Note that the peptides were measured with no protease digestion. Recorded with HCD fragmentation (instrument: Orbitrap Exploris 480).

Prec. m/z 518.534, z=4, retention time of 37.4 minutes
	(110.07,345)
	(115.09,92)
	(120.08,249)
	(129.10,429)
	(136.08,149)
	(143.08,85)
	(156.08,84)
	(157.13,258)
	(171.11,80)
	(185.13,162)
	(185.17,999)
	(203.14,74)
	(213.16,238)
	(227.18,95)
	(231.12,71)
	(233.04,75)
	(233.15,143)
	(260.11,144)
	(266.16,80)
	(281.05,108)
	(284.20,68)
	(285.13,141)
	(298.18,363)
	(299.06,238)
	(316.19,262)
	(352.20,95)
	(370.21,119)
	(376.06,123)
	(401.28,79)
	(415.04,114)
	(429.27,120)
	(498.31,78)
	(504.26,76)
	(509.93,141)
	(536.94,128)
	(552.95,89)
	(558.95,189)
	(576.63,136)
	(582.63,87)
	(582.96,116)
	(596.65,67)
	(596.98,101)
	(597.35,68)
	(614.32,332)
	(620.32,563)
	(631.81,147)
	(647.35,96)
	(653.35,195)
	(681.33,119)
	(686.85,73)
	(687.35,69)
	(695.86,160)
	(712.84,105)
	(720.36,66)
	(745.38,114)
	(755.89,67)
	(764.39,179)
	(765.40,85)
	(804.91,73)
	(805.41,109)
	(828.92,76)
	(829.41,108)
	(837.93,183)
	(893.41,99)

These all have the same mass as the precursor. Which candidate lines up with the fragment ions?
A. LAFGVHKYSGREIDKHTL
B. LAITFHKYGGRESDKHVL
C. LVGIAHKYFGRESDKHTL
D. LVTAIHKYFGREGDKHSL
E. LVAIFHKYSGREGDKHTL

Option: E; peptide: LVAIFHKYSGREGDKHTL. Matching the b and y ions to the spectrum gives 5 for A, 3 for B, 8 for C, 4 for D and 15 for E.

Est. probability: 99%
Fragment ions: 233.15 y2+; 370.21 y3+; 498.31 y4+; 631.81 y11++; 695.86 y12++; 764.39 y13++; 509.93 y13+++; 837.93 y14++; 558.95 y14+++; 596.65 y15+++; 620.32 y16+++; 653.35 y17+++; 213.16 b2+; 284.20 b3+; 647.35 b17+++; 352.20 y3-H2O+; 686.85 y12-H2O++; 687.35 y12-NH3++; 828.92 y14-H2O++; 829.41 y14-NH3++; 185.17 a2+; 171.11 internal VA; 266.16 internal HK; 285.13 internal FH; 110.07 immonium H; 120.08 immonium F; 136.08 immonium Y; 596.98 y15+++ M+1